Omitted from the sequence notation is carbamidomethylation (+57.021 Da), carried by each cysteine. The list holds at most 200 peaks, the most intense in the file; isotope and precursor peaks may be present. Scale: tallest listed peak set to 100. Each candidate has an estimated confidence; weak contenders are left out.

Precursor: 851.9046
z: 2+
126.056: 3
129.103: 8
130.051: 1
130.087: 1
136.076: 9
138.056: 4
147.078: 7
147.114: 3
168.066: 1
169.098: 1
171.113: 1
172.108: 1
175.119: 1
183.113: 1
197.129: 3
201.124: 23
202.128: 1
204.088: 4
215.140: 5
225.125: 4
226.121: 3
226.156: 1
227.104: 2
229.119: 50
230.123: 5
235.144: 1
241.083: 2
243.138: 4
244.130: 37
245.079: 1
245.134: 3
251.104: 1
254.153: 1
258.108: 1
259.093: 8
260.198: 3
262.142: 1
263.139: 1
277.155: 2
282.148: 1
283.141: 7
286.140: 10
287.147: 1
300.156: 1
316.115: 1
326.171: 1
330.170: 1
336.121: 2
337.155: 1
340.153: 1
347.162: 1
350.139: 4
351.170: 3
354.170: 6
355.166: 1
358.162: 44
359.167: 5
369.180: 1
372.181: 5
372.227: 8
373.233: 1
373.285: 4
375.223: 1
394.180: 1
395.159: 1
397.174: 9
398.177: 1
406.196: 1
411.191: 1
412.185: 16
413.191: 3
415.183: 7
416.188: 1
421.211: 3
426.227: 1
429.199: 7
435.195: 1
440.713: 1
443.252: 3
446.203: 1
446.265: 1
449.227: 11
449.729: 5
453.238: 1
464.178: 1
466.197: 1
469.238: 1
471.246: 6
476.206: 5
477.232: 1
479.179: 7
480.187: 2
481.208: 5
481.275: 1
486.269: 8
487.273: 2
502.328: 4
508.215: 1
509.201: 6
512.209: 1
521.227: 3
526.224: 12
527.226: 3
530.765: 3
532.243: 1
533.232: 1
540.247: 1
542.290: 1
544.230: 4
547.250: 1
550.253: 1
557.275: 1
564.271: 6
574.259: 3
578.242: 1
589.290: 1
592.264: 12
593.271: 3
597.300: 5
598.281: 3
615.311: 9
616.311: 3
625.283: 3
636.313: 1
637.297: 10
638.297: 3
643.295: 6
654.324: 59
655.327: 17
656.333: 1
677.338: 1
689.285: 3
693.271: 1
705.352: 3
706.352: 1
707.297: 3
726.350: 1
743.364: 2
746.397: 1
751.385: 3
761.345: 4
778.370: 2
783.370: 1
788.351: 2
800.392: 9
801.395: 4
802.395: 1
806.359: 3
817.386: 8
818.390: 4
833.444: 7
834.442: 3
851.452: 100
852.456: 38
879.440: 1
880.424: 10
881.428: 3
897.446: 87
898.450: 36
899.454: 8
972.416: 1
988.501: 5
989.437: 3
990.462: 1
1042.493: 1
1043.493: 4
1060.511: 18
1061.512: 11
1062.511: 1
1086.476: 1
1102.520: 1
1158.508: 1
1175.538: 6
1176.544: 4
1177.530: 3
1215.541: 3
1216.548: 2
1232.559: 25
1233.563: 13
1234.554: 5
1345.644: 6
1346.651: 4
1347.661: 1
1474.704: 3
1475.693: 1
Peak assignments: 130.051 = y_1-NH3 | 136.076 = Imm-Y | 147.078 = y_1 | 171.113 = LG internal | 201.124 = a_2 | 202.128 = a_2 isotope | 226.121 = y_2-H2O | 226.156 = KP internal | 227.104 = y_2-NH3 | 229.119 = b_2 | 230.123 = b_2 isotope | 241.083 = EE-H2O internal | 244.130 = y_2 | 245.134 = y_2 isotope | 258.108 = QE internal | 259.093 = EE internal | 282.148 = ELG-H2O internal | 283.141 = PGQ internal | 286.140 = LGD internal | 300.156 = ELG internal | 330.170 = a_3 | 336.121 = GDY internal | 340.153 = b_3-H2O | 354.170 = EEL-H2O internal | 358.162 = b_3 | 359.167 = b_3 isotope | 372.181 = EEL internal | 372.227 = y_3 | 373.233 = y_3 isotope | 412.185 = PGQE internal | 413.191 = PGQE internal isotope | 415.183 = ELGD internal | 416.188 = ELGD internal isotope | 429.199 = EELG internal | 440.713 = y_8-NH3++ | 443.252 = a_4 | 446.203 = YPGQ internal | 449.227 = y_8++ | 449.729 = y_8++ isotope | 453.238 = b_4-H2O | 469.238 = y_4-NH3 | 471.246 = b_4 | 486.269 = y_4 | 487.273 = y_4 isotope | 526.224 = PGQEN internal | 527.226 = PGQEN internal isotope | 597.300 = y_5-H2O | 598.281 = y_5-NH3 | 615.311 = y_5 | 616.311 = y_5 isotope | 625.283 = b_6-H2O | 643.295 = b_6 | 654.324 = PGQENK internal | 655.327 = PGQENK internal isotope | 656.333 = PGQENK internal 2nd isotope | 726.350 = y_6-NH3 | 743.364 = y_6 | 778.370 = a_7 | 783.370 = y_7-NH3 | 788.351 = b_7-H2O | 800.392 = y_7 | 801.395 = y_7 isotope | 802.395 = y_7 2nd isotope | 806.359 = b_7 | 879.440 = y_8-H2O | 880.424 = y_8-NH3 | 881.428 = y_8-NH3 isotope | 897.446 = y_8 | 898.450 = y_8 isotope | 899.454 = y_8 2nd isotope | 1042.493 = y_9-H2O | 1043.493 = y_9-NH3 | 1060.511 = y_9 | 1061.512 = y_9 isotope | 1062.511 = y_9 2nd isotope | 1158.508 = y_10-NH3 | 1175.538 = y_10 | 1176.544 = y_10 isotope | 1215.541 = y_11-NH3 | 1216.548 = y_11-NH3 isotope | 1232.559 = y_11 | 1233.563 = y_11 isotope | 1345.644 = y_12 | 1346.651 = y_12 isotope | 1347.661 = y_12 2nd isotope
Putative IDs:
  VEELGDYPGQENKPQ: confident
Modifications: none
Cleavages seen: 13 of 14
Observed mass: 1701.795 Da

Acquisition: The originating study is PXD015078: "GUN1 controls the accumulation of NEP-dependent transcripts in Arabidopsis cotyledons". The analysed material came from Arabidopsis thaliana. Sample conditions: strain: Col-0; genotype: wild type; material: seedlings (cotyledons); treatment: none (no lincomycin); time: 6 days after sowing; extract: soluble protein fraction. Peptides were generated by digestion with trypsin. The experiment used Q Exactive as its mass spectrometer.